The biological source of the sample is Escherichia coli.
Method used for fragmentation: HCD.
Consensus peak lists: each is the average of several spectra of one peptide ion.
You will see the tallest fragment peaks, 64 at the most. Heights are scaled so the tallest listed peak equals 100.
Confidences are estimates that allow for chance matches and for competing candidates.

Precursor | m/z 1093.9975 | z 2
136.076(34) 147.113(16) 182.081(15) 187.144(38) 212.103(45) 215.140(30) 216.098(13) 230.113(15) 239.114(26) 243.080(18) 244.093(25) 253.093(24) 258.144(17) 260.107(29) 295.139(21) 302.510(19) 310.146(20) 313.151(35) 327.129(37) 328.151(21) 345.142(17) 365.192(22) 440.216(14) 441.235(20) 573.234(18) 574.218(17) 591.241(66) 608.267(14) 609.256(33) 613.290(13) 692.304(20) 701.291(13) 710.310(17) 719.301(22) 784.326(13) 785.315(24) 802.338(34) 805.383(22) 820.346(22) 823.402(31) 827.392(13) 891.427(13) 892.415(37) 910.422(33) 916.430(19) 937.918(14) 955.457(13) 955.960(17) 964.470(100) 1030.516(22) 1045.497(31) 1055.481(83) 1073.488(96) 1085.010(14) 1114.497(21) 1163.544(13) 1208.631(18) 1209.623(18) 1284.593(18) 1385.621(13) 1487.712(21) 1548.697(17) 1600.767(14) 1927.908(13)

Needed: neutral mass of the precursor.
Using (m/z − 1.00728) × 2, the mass is 2185.980 Da.

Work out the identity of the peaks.
y1 182.081
y9 1114.497
b3 365.192
b5 609.256
b6 710.310
b7 823.402
b8 910.422
b9 1073.488
b11 1284.593
b12 1385.621
b13 1548.697
b5-18 591.241
b6-18 692.304
b7-18 805.383
b8-18 892.415
b9-18 1055.481
b16-18^2 937.918
a9 1045.497
precursor-18^2 1085.010
internal-TL-28 187.144
internal-PN 212.103
internal-TL 215.140
internal-NT 216.098
internal-QT 230.113
internal-DQ 244.093
internal-HN(deam) 253.093
internal-PNT-18 295.139
internal-PNT 313.151
internal-DQT-18 327.129
internal-DQT 345.142
internal-PNTYDQ 719.301
imm(Y) 136.076

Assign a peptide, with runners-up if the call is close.
1) LNHN(deam)ETLSYPNTYDQTLY [85%]
2) LN(deam)HNETLSYPNTYDQTLY [10%]

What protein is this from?
Fructose-bisphosphate aldolase class 1 (fbaB, P0A991), residues 133 to 150.

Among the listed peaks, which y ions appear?
y1 and y9.